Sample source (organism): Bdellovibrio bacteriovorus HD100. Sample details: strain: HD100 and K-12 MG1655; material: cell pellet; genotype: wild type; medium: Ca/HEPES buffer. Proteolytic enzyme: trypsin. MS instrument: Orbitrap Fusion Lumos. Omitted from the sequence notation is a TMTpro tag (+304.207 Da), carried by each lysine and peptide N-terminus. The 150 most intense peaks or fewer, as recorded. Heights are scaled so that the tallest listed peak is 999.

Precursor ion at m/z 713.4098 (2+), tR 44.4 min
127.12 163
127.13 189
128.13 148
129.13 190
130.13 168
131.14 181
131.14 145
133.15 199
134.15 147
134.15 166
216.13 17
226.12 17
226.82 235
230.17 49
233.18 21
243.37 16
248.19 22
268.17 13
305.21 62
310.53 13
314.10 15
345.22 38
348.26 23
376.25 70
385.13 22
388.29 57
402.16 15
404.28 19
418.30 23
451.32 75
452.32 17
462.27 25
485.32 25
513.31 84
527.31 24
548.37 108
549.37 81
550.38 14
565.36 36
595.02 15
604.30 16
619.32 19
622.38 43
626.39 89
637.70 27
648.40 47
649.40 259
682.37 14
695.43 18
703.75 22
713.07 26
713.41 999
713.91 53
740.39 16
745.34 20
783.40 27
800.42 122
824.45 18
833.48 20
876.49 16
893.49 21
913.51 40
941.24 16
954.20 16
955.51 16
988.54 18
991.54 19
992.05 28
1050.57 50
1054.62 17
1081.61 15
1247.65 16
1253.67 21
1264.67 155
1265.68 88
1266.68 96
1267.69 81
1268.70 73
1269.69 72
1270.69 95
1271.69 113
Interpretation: AHLPQTEGLR
Probability correct: 90%
Modifications: only the fixed ones | Theoretical neutral mass: 1424.8061 Da | Precursor mass error: -0.7 ppm | Intensity explained: 57% | Protein: Predicted hydrolase or acyltransferase (Bd3483, Q6MHQ7) | Position in protein: 21-30 | Measured neutral mass: 1424.805 Da | Order not shown by the fragments: P4-E7, G8-R10
Fragment assignments: y3+ at 345.22; y7+ at 800.42; y8+ at 913.51; y9+ at 1050.57; b1+ at 376.25; b2+ at 513.31; b3+ at 626.39; y7-NH3+ at 783.40; a1+ at 348.26; a2+ at 485.32; parent++ at 713.41; whole tag at 305.21; reporter at 127.12; reporter at 127.13; reporter at 128.13; reporter at 129.13; reporter at 130.13; reporter at 131.14; reporter at 131.14; reporter at 133.15; reporter at 134.15; reporter at 134.15; parent++ isotope at 713.91